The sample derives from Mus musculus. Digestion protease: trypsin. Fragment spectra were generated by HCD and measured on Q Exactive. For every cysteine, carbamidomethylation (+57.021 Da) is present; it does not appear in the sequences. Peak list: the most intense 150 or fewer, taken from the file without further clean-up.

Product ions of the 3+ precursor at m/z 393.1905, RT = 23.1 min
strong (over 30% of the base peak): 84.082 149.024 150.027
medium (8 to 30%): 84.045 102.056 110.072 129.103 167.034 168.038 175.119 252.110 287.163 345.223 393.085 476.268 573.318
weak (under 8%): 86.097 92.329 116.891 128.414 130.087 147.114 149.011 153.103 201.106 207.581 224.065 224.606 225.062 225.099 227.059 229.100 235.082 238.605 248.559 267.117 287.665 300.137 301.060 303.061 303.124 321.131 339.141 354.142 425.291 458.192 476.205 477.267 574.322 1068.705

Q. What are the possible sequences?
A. NHSHEPMAVR
Confidence: 99%
Next best: none close

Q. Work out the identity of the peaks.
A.
84.045 Imm-E-H2O
102.056 Imm-E
110.072 Imm-H
175.119 y1
235.082 b2-NH3
238.605 b4++
252.110 b2
287.163 y5++
287.665 y5++ isotope
300.137 int(PMA)
303.124 b5++
321.131 b3-H2O
339.141 b3
345.223 y3
354.142 int(SHE)
458.192 b4-H2O
476.205 b4
476.268 y4
477.267 y4 isotope
573.318 y5
574.322 y5 isotope

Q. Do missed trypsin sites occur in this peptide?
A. Zero.